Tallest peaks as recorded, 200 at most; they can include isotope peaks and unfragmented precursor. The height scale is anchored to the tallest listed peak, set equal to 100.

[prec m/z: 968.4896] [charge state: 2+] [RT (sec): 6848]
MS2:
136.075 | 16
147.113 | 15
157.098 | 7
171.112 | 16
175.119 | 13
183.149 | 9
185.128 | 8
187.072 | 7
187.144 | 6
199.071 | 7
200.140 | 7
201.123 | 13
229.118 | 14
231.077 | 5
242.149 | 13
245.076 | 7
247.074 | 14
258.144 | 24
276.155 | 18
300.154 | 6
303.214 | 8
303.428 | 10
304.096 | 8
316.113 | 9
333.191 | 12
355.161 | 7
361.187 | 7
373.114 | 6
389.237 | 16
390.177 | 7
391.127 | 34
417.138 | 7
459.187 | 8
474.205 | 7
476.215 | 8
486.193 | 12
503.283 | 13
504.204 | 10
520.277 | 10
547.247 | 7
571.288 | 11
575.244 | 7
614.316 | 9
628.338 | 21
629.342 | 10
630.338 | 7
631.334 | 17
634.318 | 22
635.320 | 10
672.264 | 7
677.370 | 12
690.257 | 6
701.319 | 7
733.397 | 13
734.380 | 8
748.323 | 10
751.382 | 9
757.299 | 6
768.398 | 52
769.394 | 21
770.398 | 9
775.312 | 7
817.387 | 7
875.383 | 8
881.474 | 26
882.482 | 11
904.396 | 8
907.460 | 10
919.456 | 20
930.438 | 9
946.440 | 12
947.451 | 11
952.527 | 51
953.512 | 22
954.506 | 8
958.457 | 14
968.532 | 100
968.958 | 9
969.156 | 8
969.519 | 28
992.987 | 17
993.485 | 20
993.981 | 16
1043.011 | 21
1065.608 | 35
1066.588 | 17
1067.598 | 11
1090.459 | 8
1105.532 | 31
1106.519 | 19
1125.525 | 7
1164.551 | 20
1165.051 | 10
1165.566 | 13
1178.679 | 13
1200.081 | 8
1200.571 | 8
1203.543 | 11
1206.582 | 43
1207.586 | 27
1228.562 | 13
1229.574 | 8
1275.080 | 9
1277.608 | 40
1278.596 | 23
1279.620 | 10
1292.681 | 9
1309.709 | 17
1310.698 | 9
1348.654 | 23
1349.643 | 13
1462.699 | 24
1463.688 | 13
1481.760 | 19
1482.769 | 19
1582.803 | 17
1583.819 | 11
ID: IGVGFNAATGEWVNMIEK, 0.99
Mass error: +4.4 ppm; Intensity explained: 22%; Protein's organism: Bacillus atrophaeus
Interpreted peaks: 147.113 is y1 | 171.112 is b2 | 258.144 is y2-18 | 276.155 is y2 | 361.187 is internal GVGF | 389.237 is y3 | 390.177 is internal GFNA | 520.277 is y4 | 571.288 is b6-17 | 634.318 is y5 | 635.320 is y5 13C | 733.397 is y6 | 919.456 is y7 | 1105.532 is y9 | 1206.582 is y10 | 1207.586 is y10 13C | 1277.608 is y11 | 1348.654 is y12 | 1462.699 is y13

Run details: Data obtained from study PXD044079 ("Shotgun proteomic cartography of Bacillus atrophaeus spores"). This one is from Bacillus atrophaeus ATCC 9372. Experimental condition: strain: ATCC 9372; material: spores; extract: SDS-PAGE single band, trypsin digest. The proteins underwent trypsin digestion. Data were collected on Q Exactive HF.